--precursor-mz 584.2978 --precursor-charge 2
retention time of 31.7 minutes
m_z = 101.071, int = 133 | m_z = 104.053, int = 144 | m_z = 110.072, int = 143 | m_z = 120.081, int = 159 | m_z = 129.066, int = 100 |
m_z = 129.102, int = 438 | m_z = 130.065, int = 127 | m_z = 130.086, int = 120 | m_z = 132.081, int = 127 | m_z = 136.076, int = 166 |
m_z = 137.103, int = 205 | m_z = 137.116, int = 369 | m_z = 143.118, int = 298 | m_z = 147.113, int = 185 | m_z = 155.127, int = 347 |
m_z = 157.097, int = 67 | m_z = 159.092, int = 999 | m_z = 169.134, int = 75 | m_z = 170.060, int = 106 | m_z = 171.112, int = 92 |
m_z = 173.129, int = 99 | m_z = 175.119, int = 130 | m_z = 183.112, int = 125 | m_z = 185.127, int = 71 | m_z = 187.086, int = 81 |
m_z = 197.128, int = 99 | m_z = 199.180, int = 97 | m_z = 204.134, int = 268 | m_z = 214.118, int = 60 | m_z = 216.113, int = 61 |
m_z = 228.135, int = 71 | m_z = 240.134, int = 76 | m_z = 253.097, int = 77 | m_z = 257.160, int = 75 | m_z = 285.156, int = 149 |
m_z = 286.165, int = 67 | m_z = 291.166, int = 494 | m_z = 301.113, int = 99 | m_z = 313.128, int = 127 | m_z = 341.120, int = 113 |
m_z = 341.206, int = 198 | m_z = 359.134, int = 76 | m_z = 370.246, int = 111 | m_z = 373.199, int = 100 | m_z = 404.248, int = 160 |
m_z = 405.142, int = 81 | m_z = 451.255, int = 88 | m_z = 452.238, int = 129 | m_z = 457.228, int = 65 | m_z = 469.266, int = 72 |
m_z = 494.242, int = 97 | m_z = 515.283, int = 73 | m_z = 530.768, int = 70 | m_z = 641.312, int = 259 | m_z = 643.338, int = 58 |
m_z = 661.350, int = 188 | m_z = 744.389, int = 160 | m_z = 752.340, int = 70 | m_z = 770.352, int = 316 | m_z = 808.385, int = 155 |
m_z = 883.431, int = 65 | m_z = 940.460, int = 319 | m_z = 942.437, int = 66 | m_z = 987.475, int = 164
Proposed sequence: AGVGIEGDQWK(+8) (0.99)
Modified residues: a heavy SILAC label on K11 | Theoretical neutral mass: 1166.5811 Da | Error: -0.1 ppm | Bonds covered: 8 of 10 | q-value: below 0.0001 | Source protein: Bifunctional 3'-5' exonuclease/ATP-dependent helicase WRN (WRN, Q14191) | Precursor neutral mass: 1166.581 Da
Fragment annotation:
  159.092 immonium W
  137.116 y1-H2O
  155.127 y1
  940.460 y8
  770.352 y6
  641.312 y5
  341.206 y2
  285.156 b4
  101.071 a2
  452.238 y3-NH3
  129.066 b2
  301.113 GDQ internal
  451.255 y3-H2O
  257.160 a4
  469.266 y3
  228.135 b3
  752.340 y6-H2O
  883.431 y7
  214.118 GVG internal

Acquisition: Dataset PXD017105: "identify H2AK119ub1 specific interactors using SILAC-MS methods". Sample: Homo sapiens. Conditions of this sample: strain: HEK293T; material: nuclear extract pull-down; extract: mononucleosome pull-down, in-gel digest; bait: H2AK119ub1 mononucleosome and unmodified H2A mononucleosome mixed. Enzymatic digestion was performed using trypsin. The instrument was Q Exactive, and the fragmentation method was HCD.